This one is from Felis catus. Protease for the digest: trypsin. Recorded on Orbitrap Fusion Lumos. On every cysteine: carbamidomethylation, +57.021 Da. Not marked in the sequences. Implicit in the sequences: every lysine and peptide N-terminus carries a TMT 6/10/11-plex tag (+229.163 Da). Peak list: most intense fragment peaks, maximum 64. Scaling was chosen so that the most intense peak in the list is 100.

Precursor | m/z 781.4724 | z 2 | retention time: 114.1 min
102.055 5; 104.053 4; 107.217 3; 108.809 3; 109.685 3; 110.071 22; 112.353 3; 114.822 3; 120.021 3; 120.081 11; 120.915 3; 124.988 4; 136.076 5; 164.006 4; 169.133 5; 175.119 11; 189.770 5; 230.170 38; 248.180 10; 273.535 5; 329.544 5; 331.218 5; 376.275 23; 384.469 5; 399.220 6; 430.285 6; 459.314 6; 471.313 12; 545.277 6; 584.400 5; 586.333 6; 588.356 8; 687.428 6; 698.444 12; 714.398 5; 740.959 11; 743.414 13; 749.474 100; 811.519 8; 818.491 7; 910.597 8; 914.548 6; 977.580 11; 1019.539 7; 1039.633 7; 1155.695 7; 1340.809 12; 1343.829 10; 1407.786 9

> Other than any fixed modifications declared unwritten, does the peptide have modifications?
Yes, it bears oxidation on M8.

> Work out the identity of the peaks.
{"102.055": "Imm-E", "104.053": "Imm-M", "230.170": "whole tag", "376.275": "y1", "459.314": "y2-64", "471.313": "b2", "584.400": "b3", "588.356": "y3-64", "687.428": "y4-64", "698.444": "b4", "749.474": "parent-64^2", "811.519": "b5", "910.597": "b6", "914.548": "y6-64", "1039.633": "b7", "1155.695": "y8-64"}

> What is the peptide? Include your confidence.
LQLNLVEM[Oxidation]K [0.99]

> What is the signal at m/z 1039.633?
m/z 1039.633 is b7: the first 7 residues (LQLNLVE), charge 1+.

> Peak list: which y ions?
y1.

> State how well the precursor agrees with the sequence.
With a calculated m/z of 781.4730, the error comes to -0.8 ppm.

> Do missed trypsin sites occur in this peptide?
Missed sites: 0.